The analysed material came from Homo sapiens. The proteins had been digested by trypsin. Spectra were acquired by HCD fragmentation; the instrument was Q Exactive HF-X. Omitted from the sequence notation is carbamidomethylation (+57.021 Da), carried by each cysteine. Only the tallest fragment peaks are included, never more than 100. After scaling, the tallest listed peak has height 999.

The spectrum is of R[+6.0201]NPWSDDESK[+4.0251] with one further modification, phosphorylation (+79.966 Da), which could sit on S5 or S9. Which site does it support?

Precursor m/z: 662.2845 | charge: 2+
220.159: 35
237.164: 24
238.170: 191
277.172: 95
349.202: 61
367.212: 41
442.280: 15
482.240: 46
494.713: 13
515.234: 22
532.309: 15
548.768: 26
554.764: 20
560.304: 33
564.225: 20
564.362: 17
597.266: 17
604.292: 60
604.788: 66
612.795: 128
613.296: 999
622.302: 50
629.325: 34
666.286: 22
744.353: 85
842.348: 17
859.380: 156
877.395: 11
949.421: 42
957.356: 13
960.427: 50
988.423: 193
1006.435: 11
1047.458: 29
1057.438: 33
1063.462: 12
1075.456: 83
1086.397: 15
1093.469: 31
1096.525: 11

The location is S5: R[+6.0201]NPWS[+79.9663]DDESK[+4.0251]. S5, not S9, is consistent with y2+ at 238.170, y3+ at 367.212 and y4+ at 482.240.

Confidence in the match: 0.99
Peak labels: 613.296 is precursor-H3PO4++, 988.423 is b8-H3PO4+, 238.170 is y2+, 859.380 is b7-H3PO4+, 277.172 is b2+, 744.353 is b6-H3PO4+, 1075.456 is b9-H3PO4+, 349.202 is y3-H2O+, 482.240 is y4+, 949.421 is y8-H3PO4+, 367.212 is y3+, 220.159 is y2-H2O+, 629.325 is b5-H3PO4+, 560.304 is b4+, 666.286 is y6-H3PO4+, 597.266 is y5+, 1086.397 is b8+, 532.309 is a4+, 957.356 is b7+, 494.713 is b8-H3PO4++, 1063.462 is y9-H3PO4+